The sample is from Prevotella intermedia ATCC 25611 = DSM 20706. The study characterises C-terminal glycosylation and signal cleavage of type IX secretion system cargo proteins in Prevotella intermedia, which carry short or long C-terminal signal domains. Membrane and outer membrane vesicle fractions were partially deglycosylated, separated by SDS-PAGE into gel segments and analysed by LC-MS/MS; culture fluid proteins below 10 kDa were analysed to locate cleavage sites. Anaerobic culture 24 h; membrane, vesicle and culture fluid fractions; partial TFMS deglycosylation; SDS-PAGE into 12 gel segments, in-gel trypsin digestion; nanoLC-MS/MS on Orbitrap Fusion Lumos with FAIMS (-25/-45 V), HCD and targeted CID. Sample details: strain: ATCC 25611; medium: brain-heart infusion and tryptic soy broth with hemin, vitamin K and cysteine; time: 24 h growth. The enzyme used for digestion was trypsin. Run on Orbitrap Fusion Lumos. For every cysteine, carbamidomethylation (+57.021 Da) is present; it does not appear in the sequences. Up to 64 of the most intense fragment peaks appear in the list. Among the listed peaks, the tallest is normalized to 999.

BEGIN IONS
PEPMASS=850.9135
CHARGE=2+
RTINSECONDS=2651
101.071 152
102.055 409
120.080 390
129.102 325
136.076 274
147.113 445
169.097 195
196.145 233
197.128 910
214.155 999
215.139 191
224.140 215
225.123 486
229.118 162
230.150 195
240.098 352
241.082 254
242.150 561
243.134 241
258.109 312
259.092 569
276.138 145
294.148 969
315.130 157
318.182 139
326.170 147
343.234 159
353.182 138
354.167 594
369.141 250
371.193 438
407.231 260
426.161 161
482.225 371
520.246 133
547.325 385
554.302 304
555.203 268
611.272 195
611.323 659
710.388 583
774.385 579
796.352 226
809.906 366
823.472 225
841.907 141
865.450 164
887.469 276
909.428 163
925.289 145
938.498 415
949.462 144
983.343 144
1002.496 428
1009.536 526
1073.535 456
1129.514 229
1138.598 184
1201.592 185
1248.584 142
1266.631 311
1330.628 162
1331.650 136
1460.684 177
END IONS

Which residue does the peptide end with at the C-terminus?
Lysine, K.

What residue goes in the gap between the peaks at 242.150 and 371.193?
gap=129.043; residue=glutamate (E); residue mass=129.043

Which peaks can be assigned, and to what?
147.113 y1; 294.148 y2; 407.231 y3; 554.302 y4; 611.323 y5; 774.385 y6; 887.469 y7; 1002.496 y8; 1073.535 y9; 1201.592 y10; 1330.628 y11; 242.150 b2; 371.193 b3; 129.102 y1-H2O; 230.150 y2-CH4SO; 276.138 y2-H2O; 343.234 y3-CH4SO; 547.325 y5-CH4SO; 710.388 y6-CH4SO; 823.472 y7-CH4SO; 938.498 y8-CH4SO; 1009.536 y9-CH4SO; 1266.631 y11-CH4SO; 224.140 b2-H2O; 225.123 b2-NH3; 353.182 b3-H2O; 354.167 b3-NH3; 482.225 b4-H2O; 611.272 b5-NH3; 796.352 b7-H2O; 909.428 b8-H2O; 1129.514 b10-H2O; 101.071 a1; 214.155 a2; 841.907 prec-H2O++; 215.139 int(LE-CO); 229.118 int(DI); 240.098 int(EQ-H2O); 241.082 int(EE-H2O); 243.134 int(LE); 258.109 int(EQ); 259.092 int(EE); 315.130 int(QAD); 318.182 int(GFI); 102.055 imm E; 120.080 imm F; 136.076 imm Y

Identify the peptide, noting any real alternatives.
{"QLEEQADIYGFIM(+15.99)K": 0.99}

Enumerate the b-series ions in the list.
b2 and b3.